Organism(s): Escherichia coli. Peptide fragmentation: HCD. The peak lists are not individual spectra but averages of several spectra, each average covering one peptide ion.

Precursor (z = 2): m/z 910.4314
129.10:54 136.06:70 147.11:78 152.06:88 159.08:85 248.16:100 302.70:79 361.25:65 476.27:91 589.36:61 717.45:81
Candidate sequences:
1. TGEGDGDDEQVKIDLTK (confidence 90%)
Molecular formula: C74H122N20O33
Calculated mass: 1818.8483 Da
Cleavages seen: 7 of 16
Residues the ladder does not order: T1-G2, E3-V11
Peaks accounted for: 129.10 is y(1)-H2O, 147.11 is y(1), 159.08 is b(2), 248.16 is y(2), 361.25 is y(3), 476.27 is y(4), 589.36 is y(5), 717.45 is y(6)